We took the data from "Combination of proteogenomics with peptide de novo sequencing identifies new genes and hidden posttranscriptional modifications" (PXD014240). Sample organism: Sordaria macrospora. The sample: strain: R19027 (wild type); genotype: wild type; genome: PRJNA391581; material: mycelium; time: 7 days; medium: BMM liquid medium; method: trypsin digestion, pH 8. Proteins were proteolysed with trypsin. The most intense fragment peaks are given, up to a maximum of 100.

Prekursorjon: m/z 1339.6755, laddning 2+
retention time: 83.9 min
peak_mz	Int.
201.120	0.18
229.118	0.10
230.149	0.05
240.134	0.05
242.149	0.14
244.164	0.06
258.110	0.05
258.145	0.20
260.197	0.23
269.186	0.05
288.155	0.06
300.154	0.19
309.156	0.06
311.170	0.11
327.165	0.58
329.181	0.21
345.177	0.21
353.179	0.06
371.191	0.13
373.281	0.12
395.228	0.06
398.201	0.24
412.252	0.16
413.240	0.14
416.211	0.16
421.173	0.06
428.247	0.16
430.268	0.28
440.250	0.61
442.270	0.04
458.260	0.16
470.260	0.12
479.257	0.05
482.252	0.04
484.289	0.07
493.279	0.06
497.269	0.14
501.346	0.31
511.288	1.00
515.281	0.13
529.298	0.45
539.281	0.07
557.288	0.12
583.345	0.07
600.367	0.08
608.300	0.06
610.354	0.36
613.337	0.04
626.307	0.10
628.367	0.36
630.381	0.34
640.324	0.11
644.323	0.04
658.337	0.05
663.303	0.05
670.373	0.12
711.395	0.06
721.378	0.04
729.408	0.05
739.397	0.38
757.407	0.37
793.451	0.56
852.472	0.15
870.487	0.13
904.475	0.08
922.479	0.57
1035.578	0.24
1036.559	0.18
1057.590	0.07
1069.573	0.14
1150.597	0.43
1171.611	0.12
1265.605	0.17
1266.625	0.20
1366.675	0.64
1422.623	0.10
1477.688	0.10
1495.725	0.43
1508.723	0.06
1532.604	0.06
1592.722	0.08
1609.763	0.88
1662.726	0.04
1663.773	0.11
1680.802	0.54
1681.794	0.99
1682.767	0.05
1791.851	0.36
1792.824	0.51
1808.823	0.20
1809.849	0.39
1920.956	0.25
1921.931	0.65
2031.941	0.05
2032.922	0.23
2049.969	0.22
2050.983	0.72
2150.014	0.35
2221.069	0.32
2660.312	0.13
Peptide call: SLSGIAVELQANETDDIEYEQIIK, probability 99%
Modifications: none
Error: +1.1 ppm
Cleavages seen: 21 of 23
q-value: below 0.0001
Organism: Sordaria macrospora
Neutral mass: 2677.336 Da
Order taken from the database: S1-L2, I23-K24
Fragment matches:
201.120 → b(2)+
229.118 → VE internal
240.134 → LSG-H2O internal
242.149 → LQ internal
258.110 → EQ internal
258.145 → LSG internal
260.197 → y(2)+
288.155 → b(3)+
300.154 → AVE internal
327.165 → b(4)-H2O+
329.181 → SGIA internal
345.177 → b(4)+
353.179 → ELQ-H2O internal
371.191 → ELQ internal
373.281 → y(3)+
413.240 → IAVE internal
421.173 → YEQ internal
430.268 → a(5)+
440.250 → b(5)-H2O+
458.260 → b(5)+
470.260 → VELQ internal
501.346 → y(4)+
511.288 → b(6)-H2O+
529.298 → b(6)+
600.367 → a(7)+
610.354 → b(7)-H2O+
628.367 → b(7)+
630.381 → y(5)+
729.408 → a(8)+
739.397 → b(8)-H2O+
757.407 → b(8)+
793.451 → y(6)+
852.472 → b(9)-H2O+
870.487 → b(9)+
904.475 → y(7)-H2O+
922.479 → y(7)+
1035.578 → y(8)+
1069.573 → b(11)+
1150.597 → y(9)+
1265.605 → y(10)+
1366.675 → y(11)+
1477.688 → y(12)-H2O+
1495.725 → y(12)+
1592.722 → y(13)-NH3+
1609.763 → y(13)+
1663.773 → y(14)-NH3+
1680.802 → y(14)+
1681.794 → y(14)+ iso1
1791.851 → y(15)-NH3+
1808.823 → y(15)+
1921.931 → y(16)+
2031.941 → b(19)-NH3+
2050.983 → y(17)+
2150.014 → y(18)+
2221.069 → y(19)+